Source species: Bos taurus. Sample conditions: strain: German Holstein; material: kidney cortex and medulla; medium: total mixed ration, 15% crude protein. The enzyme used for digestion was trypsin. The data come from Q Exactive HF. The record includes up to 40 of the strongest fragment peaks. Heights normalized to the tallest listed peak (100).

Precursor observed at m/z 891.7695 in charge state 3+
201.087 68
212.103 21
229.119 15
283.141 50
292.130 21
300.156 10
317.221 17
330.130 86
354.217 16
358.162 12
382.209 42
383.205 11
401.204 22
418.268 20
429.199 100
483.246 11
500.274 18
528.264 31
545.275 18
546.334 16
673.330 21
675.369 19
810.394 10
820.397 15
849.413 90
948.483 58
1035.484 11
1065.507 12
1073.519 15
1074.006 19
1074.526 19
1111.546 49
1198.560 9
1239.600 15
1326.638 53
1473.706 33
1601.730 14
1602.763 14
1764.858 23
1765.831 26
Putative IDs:
#1 AEEVVPNAVYQFSQYVC[+71.0371]EQTGLK (confidence 99%)
Mods: propionamide on C17
Theoretical neutral mass: 2672.2792 Da
Matched intensity: 80%
Cleavages seen: 14 of 22
From protein: MICOS complex subunit MIC13 (MICOS13, A0AAA9TCD6)
Protein positions: 140-162
Protein's organism: Bos taurus
Assignments: 201.09 is b2; 212.10 is int PN; 229.12 is int EV; 283.14 is int PNA; 292.13 is int YQ; 317.22 is y3; 330.13 is b3; 358.16 is int EEV; 382.21 is int VPNA; 401.20 is a4; 418.27 is y4; 429.20 is b4; 500.27 is a5; 528.26 is b5; 545.28 is int PNAVY; 673.33 is int PNAVYQ; 675.37 is y6; 810.39 is b8; 849.41 is y7; 948.48 is y8; 1073.52 is y18^2; 1111.55 is y9; 1239.60 is y10; 1326.64 is y11; 1473.71 is y12